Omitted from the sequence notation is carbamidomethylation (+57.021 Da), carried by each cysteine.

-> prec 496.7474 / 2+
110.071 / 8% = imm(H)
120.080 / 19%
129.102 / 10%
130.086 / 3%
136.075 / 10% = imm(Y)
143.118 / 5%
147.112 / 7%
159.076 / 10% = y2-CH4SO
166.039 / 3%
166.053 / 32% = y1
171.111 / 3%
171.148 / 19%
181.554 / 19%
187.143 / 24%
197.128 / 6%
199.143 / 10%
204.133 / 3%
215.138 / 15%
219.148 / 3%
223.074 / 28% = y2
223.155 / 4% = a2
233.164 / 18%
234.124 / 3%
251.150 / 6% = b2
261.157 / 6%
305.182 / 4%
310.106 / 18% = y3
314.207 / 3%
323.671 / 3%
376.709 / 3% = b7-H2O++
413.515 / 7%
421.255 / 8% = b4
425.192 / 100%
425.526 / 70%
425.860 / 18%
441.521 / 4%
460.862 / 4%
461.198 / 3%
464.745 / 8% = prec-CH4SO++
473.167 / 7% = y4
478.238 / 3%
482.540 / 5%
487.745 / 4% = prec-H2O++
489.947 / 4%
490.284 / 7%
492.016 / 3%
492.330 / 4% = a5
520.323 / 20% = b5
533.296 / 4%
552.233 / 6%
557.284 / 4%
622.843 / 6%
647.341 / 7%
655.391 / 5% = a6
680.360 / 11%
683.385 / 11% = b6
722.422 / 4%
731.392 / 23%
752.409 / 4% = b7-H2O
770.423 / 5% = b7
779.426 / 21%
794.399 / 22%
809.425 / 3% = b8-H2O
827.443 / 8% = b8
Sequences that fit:
  HIGLVYSGM[Oxidation]: confident
Modified residues: oxidation on M9
Mass error: +0.5 ppm
Bonds covered: 6 of 8
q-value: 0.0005
From protein: Proteasome subunit alpha type-2 (Psma2, P49722)
Position in protein: 71-79
Protein's organism: Mus musculus
Precursor neutral mass: 991.480 Da
Cleavage: one end was not made by the enzyme

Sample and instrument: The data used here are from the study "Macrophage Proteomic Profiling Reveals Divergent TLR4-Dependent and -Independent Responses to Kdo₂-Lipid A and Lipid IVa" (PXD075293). Sample: Mus musculus. Proteolysis: trypsin. Precursors were fragmented using HCD; instrument: LTQ Orbitrap Elite.